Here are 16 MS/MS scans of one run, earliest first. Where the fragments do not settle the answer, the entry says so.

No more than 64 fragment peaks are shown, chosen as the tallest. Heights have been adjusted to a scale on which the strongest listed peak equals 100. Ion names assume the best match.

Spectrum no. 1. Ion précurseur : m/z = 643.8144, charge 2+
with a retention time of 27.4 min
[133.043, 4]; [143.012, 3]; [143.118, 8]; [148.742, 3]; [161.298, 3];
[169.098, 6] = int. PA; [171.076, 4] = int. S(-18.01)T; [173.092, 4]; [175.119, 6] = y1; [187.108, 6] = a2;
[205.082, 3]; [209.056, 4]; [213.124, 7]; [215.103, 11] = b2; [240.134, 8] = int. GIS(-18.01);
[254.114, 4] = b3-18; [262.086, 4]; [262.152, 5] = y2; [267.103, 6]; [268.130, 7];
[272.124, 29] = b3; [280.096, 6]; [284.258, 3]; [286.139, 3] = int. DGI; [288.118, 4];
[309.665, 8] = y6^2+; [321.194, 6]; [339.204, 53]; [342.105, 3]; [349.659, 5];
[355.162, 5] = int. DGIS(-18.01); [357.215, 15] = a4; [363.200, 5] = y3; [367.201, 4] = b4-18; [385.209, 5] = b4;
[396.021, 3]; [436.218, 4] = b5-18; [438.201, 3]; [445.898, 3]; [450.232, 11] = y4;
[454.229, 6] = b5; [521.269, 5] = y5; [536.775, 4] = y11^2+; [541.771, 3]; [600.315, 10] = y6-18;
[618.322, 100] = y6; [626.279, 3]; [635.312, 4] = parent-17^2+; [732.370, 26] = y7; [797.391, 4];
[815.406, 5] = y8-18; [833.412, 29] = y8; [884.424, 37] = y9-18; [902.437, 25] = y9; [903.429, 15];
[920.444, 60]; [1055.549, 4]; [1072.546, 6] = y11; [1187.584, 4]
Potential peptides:
  VDGIS(-18.01)TNPASTSR | moderate
  VDGIST(-18.01)NPASTSR | very low

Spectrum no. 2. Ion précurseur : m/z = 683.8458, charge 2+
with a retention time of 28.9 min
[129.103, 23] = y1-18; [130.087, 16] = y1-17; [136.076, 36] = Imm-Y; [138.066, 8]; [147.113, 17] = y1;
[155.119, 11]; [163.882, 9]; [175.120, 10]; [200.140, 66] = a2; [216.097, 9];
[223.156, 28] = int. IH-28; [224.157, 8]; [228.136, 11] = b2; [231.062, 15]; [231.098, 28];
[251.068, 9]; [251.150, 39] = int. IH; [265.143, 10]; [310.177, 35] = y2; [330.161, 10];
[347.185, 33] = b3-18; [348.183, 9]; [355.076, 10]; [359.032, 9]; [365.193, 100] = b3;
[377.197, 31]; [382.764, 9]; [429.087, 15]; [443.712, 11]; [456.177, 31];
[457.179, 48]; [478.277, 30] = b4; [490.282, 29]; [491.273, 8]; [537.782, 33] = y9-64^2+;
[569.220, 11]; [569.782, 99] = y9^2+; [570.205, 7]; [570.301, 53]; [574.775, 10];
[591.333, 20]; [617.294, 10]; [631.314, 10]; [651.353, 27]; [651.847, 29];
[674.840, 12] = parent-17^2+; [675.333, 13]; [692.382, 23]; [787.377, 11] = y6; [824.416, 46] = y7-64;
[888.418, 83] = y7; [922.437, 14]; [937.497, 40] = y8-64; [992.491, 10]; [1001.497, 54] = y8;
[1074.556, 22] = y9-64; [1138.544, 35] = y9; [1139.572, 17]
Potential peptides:
  NIHITTM(+15.99)TQYK via the M+1 peak | very high
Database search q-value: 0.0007 | Protein's organism: Aspergillus oryzae

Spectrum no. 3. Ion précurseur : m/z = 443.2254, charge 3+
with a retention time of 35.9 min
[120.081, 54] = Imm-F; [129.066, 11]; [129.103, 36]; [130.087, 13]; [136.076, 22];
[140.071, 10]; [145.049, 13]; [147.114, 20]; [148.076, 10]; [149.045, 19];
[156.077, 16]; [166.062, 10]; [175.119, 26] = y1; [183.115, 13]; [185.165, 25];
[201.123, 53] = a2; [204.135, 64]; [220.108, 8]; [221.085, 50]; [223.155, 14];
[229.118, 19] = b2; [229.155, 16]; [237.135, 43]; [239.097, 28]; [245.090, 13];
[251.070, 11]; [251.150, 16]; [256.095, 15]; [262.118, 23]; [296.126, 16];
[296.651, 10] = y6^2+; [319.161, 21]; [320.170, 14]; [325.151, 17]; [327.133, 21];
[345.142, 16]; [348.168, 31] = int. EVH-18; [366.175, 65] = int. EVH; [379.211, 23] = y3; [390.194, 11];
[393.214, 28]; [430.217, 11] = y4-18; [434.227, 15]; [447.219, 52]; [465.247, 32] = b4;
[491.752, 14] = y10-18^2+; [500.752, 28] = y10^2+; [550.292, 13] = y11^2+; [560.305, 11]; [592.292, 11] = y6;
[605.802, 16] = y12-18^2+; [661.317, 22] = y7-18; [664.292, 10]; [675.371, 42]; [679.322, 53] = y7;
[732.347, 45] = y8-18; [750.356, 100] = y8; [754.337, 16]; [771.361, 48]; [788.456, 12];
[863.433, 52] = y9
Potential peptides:
  VEVHIASGSS(-18.01)GFR | low
  VEVHIASGS(-18.01)SGFR | very low
  VEVHIAS(-18.01)GSSGFR | very low
Protein's organism: Aspergillus oryzae

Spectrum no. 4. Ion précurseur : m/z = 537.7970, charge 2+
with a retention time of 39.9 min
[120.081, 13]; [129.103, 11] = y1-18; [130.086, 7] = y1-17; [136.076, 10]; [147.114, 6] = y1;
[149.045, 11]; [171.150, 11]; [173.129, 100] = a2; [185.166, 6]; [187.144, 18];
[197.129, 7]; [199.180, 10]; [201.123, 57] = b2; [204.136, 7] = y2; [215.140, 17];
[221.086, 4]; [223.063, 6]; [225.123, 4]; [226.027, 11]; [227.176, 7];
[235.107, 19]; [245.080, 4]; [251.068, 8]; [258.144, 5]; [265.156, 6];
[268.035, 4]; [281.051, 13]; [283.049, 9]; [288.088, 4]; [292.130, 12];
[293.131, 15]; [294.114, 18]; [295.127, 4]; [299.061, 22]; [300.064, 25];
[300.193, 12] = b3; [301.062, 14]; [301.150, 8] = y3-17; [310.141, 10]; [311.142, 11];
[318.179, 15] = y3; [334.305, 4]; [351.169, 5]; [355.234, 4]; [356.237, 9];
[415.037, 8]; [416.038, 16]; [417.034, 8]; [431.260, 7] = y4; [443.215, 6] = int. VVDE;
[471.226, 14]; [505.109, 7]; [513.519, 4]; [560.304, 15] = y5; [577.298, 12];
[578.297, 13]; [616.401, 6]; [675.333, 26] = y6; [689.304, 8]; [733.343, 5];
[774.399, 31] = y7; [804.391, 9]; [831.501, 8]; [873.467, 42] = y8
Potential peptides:
  SIVVDEINGK via the M+1 peak | very high
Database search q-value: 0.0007 | Protein's organism: Aspergillus oryzae

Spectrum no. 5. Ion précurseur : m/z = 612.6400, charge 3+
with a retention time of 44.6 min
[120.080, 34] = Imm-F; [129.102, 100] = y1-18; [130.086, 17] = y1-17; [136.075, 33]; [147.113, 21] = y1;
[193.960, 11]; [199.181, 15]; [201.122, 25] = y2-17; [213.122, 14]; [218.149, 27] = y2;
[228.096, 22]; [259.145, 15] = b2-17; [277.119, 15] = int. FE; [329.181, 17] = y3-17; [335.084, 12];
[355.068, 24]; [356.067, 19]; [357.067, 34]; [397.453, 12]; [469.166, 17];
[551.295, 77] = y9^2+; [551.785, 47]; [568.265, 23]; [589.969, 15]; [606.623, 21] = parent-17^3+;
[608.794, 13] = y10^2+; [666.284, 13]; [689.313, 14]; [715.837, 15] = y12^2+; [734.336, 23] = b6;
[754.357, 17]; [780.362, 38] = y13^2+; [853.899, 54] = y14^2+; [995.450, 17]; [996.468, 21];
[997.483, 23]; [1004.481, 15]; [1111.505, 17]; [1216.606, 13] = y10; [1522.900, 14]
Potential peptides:
  KFEVDDPMREELQAK via the M+1 peak | very high
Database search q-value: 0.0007 | Protein's organism: Aspergillus oryzae

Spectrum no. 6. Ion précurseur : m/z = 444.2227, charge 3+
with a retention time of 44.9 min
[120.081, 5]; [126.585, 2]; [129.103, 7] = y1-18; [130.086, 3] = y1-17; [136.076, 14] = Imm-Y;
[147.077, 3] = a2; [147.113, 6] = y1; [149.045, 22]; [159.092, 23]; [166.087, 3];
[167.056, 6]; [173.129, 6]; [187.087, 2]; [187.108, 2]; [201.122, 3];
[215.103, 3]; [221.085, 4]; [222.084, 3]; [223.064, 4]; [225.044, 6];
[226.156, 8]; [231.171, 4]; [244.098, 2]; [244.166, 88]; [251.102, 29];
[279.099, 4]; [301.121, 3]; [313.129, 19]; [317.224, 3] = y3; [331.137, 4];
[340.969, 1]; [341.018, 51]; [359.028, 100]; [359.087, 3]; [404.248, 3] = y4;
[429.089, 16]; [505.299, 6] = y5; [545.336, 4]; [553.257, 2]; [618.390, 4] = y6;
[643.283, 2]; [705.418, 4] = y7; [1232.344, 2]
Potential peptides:
  SSSAYESLTSAVK via the M+1 peak | high
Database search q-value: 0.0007 | Protein's organism: Aspergillus oryzae

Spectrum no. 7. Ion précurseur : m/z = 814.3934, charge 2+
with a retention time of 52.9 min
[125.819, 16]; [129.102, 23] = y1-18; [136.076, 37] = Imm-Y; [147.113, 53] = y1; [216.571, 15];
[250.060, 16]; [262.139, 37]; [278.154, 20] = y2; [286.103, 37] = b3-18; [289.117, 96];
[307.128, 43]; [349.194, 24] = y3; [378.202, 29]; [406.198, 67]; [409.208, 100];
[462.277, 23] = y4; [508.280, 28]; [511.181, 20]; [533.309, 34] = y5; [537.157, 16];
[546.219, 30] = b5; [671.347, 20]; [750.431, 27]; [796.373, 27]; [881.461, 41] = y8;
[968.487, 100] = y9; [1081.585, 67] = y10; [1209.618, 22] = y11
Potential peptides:
  DSTNQLSGYQALAMK via the M+1 peak | very high
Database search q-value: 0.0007 | Protein's organism: Aspergillus oryzae

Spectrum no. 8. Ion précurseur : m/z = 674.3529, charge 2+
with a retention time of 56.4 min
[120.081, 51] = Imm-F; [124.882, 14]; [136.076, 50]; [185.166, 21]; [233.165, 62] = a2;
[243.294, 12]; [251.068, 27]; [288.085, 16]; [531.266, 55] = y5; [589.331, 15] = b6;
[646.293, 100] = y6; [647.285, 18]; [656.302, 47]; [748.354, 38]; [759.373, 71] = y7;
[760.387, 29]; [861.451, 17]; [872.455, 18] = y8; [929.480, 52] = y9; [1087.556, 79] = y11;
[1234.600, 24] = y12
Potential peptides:
  IFGTGLLN(+0.98)GNGQR | high
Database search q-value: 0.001 | Protein's organism: Aspergillus oryzae

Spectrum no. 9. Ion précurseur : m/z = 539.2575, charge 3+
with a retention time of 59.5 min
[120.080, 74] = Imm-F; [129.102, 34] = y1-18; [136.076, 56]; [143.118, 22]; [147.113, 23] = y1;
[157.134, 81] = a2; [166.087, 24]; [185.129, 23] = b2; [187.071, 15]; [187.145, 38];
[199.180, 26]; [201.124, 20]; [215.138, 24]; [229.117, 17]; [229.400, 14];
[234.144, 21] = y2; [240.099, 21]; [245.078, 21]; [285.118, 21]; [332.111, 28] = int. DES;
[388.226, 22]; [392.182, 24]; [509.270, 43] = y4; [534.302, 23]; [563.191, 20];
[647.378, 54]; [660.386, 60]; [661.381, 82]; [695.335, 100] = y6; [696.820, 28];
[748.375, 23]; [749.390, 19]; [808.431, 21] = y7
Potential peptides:
  AIDESFGSLGEFQSK via the M+1 peak | high
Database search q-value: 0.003 | Protein's organism: Aspergillus oryzae

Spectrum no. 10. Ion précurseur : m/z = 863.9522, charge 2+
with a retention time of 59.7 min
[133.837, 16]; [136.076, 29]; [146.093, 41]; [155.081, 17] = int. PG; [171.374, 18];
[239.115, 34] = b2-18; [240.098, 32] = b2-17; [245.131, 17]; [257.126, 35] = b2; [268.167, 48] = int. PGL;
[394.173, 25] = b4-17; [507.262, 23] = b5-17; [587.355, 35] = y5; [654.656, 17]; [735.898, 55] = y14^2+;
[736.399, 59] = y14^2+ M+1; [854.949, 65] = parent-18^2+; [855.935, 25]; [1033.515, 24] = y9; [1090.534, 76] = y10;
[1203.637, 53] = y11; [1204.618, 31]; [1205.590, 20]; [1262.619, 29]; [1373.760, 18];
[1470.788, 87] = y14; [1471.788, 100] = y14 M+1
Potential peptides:
  QQPGLLGTTEN(+0.98)ELGLR | high
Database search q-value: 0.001 | Protein's organism: Aspergillus oryzae

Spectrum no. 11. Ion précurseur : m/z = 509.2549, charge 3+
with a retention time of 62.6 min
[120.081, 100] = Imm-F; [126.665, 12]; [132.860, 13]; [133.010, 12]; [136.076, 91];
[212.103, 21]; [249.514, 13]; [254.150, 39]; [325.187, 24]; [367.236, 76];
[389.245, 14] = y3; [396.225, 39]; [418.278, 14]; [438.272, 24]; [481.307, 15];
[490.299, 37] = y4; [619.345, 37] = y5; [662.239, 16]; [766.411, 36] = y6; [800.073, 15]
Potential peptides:
  TDDQVSLFETTIR via the M+1 peak | high
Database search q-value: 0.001 | Protein's organism: Aspergillus oryzae

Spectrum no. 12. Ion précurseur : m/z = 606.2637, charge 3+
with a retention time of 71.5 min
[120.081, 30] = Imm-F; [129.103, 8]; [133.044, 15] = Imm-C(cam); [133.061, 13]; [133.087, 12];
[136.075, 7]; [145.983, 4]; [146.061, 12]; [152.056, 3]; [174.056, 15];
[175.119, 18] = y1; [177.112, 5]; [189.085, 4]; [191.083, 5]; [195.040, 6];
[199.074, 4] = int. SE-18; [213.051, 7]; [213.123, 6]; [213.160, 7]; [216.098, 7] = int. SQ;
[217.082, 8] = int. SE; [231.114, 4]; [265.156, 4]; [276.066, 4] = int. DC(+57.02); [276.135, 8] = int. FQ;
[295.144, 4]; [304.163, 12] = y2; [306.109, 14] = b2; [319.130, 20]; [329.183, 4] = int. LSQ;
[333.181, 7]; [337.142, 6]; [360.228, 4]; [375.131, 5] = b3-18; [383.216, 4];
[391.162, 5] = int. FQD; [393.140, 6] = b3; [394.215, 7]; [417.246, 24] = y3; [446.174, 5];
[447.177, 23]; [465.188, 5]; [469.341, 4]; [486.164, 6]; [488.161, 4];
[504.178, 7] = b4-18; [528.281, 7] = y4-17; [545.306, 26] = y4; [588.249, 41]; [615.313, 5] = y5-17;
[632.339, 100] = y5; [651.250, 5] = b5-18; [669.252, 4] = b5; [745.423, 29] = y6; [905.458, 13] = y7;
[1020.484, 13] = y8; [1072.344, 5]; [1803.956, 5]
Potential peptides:
  DW(+3.99)SEFQDC(+57.02)LSQIER | high
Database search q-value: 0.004 | Protein's organism: Aspergillus oryzae

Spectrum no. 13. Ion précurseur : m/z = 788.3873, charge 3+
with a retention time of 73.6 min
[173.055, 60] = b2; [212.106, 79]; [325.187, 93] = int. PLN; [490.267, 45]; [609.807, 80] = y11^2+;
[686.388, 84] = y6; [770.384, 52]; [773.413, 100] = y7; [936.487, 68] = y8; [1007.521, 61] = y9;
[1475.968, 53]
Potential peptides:
  DGAGQMFIPLNPNAYSPNTLNK via the M+1 peak | high
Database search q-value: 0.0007 | Protein's organism: Aspergillus oryzae

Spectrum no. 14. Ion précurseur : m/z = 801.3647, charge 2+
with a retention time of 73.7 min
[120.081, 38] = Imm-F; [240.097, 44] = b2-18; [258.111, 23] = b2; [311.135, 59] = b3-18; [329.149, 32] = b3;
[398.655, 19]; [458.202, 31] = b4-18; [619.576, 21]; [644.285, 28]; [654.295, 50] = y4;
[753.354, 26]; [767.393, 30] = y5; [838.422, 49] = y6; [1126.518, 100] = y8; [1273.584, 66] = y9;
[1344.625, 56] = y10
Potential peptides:
  EQAFC(+57.02)QAINW(+31.99)FR | high
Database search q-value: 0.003 | Protein's organism: Aspergillus oryzae

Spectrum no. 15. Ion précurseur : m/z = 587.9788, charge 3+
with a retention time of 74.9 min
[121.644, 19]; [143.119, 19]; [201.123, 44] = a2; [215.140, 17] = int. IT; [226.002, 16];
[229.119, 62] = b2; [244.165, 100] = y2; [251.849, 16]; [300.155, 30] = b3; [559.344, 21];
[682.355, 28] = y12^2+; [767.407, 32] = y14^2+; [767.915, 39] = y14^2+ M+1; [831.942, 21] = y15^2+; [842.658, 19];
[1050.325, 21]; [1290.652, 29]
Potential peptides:
  VEAVVEAIDNITLEPK and a sodium ion in place of a proton (+21.982 Da), position not fixed by the fragments | low

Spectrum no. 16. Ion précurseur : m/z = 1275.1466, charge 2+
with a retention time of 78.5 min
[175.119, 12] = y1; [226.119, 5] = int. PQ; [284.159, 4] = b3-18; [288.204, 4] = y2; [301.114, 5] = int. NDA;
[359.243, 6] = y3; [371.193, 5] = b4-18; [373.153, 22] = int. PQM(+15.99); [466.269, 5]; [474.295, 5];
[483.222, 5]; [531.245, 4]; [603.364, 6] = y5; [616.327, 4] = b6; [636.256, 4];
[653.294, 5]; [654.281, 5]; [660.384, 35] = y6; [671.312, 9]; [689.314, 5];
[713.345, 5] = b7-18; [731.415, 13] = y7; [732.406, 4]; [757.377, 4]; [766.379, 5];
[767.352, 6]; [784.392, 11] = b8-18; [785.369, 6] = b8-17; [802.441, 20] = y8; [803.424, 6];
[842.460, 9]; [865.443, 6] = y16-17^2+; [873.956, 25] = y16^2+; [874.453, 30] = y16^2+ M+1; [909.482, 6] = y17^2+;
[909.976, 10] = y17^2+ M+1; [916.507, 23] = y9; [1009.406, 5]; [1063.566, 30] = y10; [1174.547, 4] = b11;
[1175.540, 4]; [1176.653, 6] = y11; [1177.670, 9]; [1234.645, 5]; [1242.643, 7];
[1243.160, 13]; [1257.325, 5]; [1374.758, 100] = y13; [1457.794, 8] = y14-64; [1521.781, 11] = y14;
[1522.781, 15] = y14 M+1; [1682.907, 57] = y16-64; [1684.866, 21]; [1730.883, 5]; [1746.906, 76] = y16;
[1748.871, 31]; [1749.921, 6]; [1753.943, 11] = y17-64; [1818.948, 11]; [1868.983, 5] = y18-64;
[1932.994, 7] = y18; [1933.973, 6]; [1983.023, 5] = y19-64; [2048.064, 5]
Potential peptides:
  LSTSLNDAPQM(+15.99)PTLFNAAGPFAIR via the M+1 peak | very high
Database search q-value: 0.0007 | Protein's organism: Aspergillus oryzae

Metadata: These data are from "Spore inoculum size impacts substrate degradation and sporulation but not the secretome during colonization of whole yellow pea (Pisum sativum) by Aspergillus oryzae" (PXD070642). The study covers Lathyrus oleraceus and Aspergillus oryzae RIB40. The proteins had been digested by trypsin. Spectra were acquired on Orbitrap Exploris 480.